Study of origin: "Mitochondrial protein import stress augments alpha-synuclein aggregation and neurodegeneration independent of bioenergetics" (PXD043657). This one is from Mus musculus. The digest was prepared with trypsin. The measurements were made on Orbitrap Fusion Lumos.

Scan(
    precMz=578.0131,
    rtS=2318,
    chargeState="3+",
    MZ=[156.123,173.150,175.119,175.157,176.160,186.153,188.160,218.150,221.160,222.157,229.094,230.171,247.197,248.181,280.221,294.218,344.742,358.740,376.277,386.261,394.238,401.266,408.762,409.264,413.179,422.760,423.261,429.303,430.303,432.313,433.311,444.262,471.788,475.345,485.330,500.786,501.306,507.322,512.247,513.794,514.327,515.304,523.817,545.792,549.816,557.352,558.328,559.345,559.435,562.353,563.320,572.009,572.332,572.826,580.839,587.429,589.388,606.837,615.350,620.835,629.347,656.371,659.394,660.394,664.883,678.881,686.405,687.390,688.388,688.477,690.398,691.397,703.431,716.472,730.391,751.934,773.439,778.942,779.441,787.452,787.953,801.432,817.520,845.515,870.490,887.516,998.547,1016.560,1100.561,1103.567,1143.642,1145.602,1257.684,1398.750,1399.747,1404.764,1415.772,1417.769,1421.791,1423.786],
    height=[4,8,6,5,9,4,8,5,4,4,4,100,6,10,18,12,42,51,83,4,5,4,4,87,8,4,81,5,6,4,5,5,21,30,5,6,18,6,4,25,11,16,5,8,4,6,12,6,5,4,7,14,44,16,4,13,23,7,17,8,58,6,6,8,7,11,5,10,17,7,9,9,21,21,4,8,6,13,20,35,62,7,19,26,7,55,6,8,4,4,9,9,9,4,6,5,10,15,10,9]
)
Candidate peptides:
1. (tmt)-K(tmt)EEPSNNVK(tmt) - 99%
PTMs: a TMT 6/10/11-plex tag on the N-terminus, a TMT 6/10/11-plex tag on K1 and a TMT 6/10/11-plex tag on K9
Chemical formula: C67[13C]12H133N16[15N]3O23
Monoisotopic mass: 1731.0135 Da
Mass error: +2.3 ppm
Bonds covered: 8 of 8
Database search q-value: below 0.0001
Protein: Importin subunit beta-1 (Kpnb1, P70168)
Neutral mass: 1731.017 Da
Annotated peaks: 376.277 -> y1 | 475.345 -> y2 | 589.388 -> y3 | 703.431 -> y4 | 887.516 -> y6 | 444.262 -> y6^2 | 1016.560 -> y7 | 1145.602 -> y8 | 587.429 -> b1 | 294.218 -> b1^2 | 716.472 -> b2 | 358.740 -> b2^2 | 845.515 -> b3 | 423.261 -> b3^2 | 471.788 -> b4^2 | 515.304 -> b5^2 | 1143.642 -> b6 | 1257.684 -> b7 | 629.347 -> b7^2 | 678.881 -> b8^2 | 686.405 -> y4-NH3 | 773.439 -> y5-NH3 | 870.490 -> y6-NH3 | 998.547 -> y7-H2O | 563.320 -> b6-H2O^2 | 620.835 -> b7-NH3^2 | 559.435 -> a1 | 688.477 -> a2 | 817.520 -> a3 | 572.009 -> prec-H2O^3 | 229.094 -> NN internal | 413.179 -> PSNN internal | 512.247 -> PSNNV internal | 230.171 -> tag ion